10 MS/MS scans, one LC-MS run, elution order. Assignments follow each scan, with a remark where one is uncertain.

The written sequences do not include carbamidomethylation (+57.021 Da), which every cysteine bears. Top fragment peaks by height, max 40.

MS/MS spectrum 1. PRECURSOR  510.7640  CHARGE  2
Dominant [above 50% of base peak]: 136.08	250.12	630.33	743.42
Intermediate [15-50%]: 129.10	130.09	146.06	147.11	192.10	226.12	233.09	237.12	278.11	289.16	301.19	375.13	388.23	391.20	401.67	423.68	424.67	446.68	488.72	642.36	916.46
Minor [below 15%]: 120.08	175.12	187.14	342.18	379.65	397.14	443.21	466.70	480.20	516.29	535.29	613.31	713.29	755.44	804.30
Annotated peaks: {"175.12": "y1 +R", "289.16": "y3 +GG", "388.23": "y4 +V", "516.29": "y5 +Q", "630.33": "y6 +N", "743.42": "y7 +L", "278.11": "b2 +NY", "391.20": "b3 +L", "613.31": "y6-NH3", "250.12": "a2", "342.18": "internal NQV", "136.08": "imm Y"}
ID: NYLNQVGGR - 99%

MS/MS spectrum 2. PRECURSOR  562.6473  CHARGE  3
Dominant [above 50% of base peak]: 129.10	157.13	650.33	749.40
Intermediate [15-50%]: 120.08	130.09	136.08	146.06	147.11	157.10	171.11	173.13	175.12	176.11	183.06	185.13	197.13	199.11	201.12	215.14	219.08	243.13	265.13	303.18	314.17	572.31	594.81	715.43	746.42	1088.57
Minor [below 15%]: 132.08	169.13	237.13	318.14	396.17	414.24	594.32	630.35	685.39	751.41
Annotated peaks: {"175.12": "y1 +R", "746.42": "y6", "1088.57": "y9 +NDL", "594.32": "y10^2+ +V", "185.13": "b2 +AI", "314.17": "b3 +E", "157.13": "a2"}
ID: AIELAVNDLKDEAKR via the M+1 peak - 85%

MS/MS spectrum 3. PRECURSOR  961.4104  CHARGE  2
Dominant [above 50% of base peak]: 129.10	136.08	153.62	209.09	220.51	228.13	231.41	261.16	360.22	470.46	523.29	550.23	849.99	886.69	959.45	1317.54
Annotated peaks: {"261.16": "y2 +NK", "360.22": "y3 +V", "523.29": "y4 +Y", "959.45": "y8", "129.10": "y1-H2O", "228.13": "internal LN", "136.08": "imm Y"}
ID: MDSGTLNDEGSYEYVNK - 90%

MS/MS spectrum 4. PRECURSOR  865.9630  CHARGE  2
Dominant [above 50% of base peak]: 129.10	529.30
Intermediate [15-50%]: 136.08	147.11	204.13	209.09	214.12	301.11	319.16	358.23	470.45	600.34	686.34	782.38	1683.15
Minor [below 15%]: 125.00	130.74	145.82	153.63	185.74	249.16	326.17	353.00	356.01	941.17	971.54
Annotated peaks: {"147.11": "y1 +K", "204.13": "y2 +G", "319.16": "y3 +D", "529.30": "y5 +PI", "600.34": "y6 +A", "129.10": "y1-H2O", "326.17": "internal PID"}
ID: KINVDMISQTAPIDGK via the M+1 peak - 90%

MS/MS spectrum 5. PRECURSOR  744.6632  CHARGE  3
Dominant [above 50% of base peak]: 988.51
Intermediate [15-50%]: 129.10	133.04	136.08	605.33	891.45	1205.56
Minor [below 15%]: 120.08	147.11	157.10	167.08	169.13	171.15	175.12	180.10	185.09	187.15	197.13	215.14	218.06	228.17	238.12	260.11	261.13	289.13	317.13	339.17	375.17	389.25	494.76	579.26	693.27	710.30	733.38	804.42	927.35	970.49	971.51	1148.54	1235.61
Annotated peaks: {"175.12": "y1 +R", "389.25": "y3 +TL", "605.33": "y5 +SE", "733.38": "y6 +Q", "804.42": "y7 +A", "891.45": "y8 +S", "988.51": "y9 +P", "494.76": "y9^2+", "1148.54": "y10 +C", "1205.56": "y11 +G", "261.13": "b2 +LM(ox)", "375.17": "b3 +N", "579.26": "b5 +FG", "710.30": "b6 +M", "927.35": "b8 +GC", "970.49": "y9-H2O", "197.13": "b2-CH4SO", "693.27": "b6-NH3", "129.10": "internal VG-CO", "157.10": "internal VG", "167.08": "internal PS-H2O", "185.09": "internal PS", "187.15": "internal TL-CO", "215.14": "internal TL", "218.06": "internal GC", "260.11": "internal CV", "317.13": "internal GCV", "120.08": "imm F", "133.04": "imm C(cam)"}
ID: LM(ox)NFGMGCVGCPSAQSETLR via the M+1 peak - 99%

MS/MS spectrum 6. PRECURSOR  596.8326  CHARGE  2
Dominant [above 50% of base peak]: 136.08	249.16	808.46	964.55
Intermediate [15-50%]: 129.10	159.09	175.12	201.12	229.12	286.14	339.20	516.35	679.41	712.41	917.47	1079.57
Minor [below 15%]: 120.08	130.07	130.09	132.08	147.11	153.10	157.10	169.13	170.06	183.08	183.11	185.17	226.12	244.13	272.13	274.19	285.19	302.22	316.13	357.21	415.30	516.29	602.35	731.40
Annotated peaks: {"302.22": "y2 +LR(me)", "415.30": "y3 +I", "516.35": "y4 +T", "679.41": "y5 +Y", "808.46": "y6 +E", "964.55": "y8 +GV", "1079.57": "y9 +D", "229.12": "b2 +ID", "286.14": "b3 +G", "285.19": "y2-NH3", "201.12": "a2", "129.10": "internal GV-CO", "157.10": "internal GV", "272.13": "internal DGV", "136.08": "imm Y"}
ID: IDGVEYTILR(me) - 30%

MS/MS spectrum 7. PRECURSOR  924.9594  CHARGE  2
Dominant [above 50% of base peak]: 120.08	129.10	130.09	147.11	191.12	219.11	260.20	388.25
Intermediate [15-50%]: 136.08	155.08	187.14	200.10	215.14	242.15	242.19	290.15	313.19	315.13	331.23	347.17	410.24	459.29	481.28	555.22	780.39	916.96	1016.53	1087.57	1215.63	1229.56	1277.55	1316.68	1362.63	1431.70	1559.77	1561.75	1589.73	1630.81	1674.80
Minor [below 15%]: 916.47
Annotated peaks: -
ID: none found

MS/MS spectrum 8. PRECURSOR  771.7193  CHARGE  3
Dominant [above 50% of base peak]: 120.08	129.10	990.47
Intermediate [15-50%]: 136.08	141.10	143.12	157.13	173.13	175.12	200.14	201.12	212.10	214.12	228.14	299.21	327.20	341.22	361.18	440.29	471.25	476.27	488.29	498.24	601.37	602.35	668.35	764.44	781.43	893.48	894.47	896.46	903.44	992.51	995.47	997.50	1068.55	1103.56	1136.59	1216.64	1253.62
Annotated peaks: {"488.29": "y4", "601.37": "y5 +L", "764.44": "y6 +Y", "893.48": "y7 +E", "1136.59": "y10 +GSV", "201.12": "b2 +SI", "129.10": "y1-H2O", "471.25": "y4-NH3", "173.13": "a2", "327.20": "internal KPT", "440.29": "internal IKPT", "120.08": "imm F", "136.08": "imm Y"}
ID: SIKPTVCFDEGSVEYLNNLK - 90%

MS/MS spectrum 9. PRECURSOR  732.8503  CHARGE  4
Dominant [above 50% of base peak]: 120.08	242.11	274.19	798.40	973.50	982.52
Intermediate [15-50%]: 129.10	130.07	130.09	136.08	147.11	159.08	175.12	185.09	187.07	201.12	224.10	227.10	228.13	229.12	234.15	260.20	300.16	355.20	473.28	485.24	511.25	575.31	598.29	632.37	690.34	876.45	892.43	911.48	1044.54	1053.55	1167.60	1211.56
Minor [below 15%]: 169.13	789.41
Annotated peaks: {"175.12": "y1 +R", "274.19": "y2 +V", "575.31": "y5 +SVD", "690.34": "y6 +D", "789.41": "y7 +V", "876.45": "y8 +S", "973.50": "y9 +P", "1044.54": "y10 +A", "159.08": "b2 +AS", "242.11": "b3-H2O", "355.20": "b4-H2O", "185.09": "internal PS", "201.12": "internal VT", "227.10": "internal PE", "229.12": "internal EV", "120.08": "imm F"}
ID: ASTIPEFTEEVTFNDTTAPSVDSVDVR via the M+1 peak - 85%

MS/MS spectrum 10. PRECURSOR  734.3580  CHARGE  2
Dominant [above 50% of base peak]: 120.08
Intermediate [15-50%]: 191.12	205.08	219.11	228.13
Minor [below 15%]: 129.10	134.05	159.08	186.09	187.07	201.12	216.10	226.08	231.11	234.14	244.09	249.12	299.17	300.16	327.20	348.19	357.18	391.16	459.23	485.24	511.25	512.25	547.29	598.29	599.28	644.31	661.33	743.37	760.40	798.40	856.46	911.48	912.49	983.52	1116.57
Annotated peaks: {"134.05": "y1 +D", "205.08": "y2 +A", "219.11": "b2 +FA", "547.29": "b5 +TNL", "661.33": "b6 +N", "760.40": "b7 +V", "1116.57": "b10 +LNE", "187.07": "y2-H2O", "644.31": "b6-NH3", "743.37": "b7-NH3", "856.46": "b8-NH3", "191.12": "a2", "216.10": "internal TN", "226.08": "internal NE-H2O", "228.13": "internal NL", "244.09": "internal NE", "327.20": "internal LNV", "357.18": "internal LNE", "391.16": "internal NEF", "120.08": "imm F"}
ID: FATNLNVLNEFAD - 99%

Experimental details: Sample details: organism: Clostridium kluyveri-dominated enrichment culture; material: cell pellet; medium: mineral medium. Enzyme used for proteolysis: trypsin. Precursors were fragmented using HCD; instrument: Q Exactive.